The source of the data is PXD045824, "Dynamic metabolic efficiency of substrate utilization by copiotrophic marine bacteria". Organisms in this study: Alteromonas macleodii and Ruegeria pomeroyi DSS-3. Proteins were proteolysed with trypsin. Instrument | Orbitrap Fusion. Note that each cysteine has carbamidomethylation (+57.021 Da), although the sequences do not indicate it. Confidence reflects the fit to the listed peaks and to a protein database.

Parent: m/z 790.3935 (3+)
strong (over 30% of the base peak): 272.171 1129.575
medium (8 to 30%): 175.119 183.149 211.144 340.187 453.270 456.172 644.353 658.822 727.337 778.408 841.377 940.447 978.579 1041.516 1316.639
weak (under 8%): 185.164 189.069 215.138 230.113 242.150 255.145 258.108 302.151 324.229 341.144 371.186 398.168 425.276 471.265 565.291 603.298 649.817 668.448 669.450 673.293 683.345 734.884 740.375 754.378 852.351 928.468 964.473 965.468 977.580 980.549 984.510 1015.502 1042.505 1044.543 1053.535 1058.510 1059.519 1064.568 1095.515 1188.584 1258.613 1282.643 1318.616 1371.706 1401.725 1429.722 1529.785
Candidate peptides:
1. MGLSVRPGQDFQIVNPENDPR - 99%
Modifications: none
Formula: C101H161N31O33S
Precursor mass error: -0.3 ppm
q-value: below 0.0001
Protein match: Malate dehydrogenase (SPO2932, Q5LPB6)
Taxon: Ruegeria pomeroyi
Measured neutral mass: 2368.159 Da
Stretches of unproven order: M1-G2, S4-R6, P7-D10, P16-D19
Ions assigned:
m/z 175.119: y1
m/z 189.069: b2
m/z 242.150: int. QI
m/z 255.145: y2-17
m/z 272.171: y2
m/z 302.151: b3
m/z 341.144: int. NPE
m/z 398.168: int. PGQD
m/z 456.172: int. PEND
m/z 644.353: b6
m/z 649.817: b12-18^2+
m/z 658.822: b12^2+
m/z 673.293: int. PGQDFQ
m/z 727.337: y6
m/z 841.377: y7
m/z 940.447: y8
m/z 1041.516: b10
m/z 1053.535: y9
m/z 1188.584: b11
m/z 1316.639: b12
m/z 1401.725: a13
m/z 1429.722: b13